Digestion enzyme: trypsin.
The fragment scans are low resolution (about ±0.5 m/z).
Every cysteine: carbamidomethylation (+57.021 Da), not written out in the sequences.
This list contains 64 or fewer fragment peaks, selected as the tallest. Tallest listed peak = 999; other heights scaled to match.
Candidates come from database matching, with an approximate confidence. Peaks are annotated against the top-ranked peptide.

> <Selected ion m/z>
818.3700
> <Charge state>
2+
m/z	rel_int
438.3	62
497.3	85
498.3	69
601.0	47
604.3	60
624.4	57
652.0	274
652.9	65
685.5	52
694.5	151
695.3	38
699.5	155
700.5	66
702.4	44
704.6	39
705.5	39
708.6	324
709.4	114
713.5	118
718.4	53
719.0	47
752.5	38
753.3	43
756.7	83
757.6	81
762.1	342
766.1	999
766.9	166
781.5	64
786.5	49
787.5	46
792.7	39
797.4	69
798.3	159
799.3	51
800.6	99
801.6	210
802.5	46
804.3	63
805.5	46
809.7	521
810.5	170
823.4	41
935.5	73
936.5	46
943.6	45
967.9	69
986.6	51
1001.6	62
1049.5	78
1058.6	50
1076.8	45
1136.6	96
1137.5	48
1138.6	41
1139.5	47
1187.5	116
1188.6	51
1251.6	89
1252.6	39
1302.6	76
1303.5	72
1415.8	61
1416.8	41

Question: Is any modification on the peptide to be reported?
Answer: None.

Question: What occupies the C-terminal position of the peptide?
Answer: Serine, symbol S.

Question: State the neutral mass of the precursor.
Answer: Using (m/z − 1.00728) × 2, the mass is 1634.725 Da.

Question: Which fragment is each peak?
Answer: b11^2 = 652.0; b12-18^2 = 699.5; b12^2 = 708.6; y12^2 = 718.4; y13^2 = 762.1; b13^2 = 766.1; b7-17 = 797.4; y7-18 = 804.3; prec-18^2 = 809.7; b8 = 943.6; b9 = 1058.6; b10 = 1187.5; b10 isotope = 1188.6; b11 = 1302.6; b11 isotope = 1303.5; b12 = 1415.8; b12 isotope = 1416.8

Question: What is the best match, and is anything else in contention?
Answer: LSQSELREDEDLDS (secure)

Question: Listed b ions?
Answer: b8, b9, b10, b11, b12 and b13.

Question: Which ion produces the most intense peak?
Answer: m/z 766.1, ion b13^2, the first 13 residues (LSQSELREDEDLD), charge 2+.

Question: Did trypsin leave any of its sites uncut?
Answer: Yes, 1; the enzyme did not cut after R7.

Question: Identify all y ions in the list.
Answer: y12 and y13.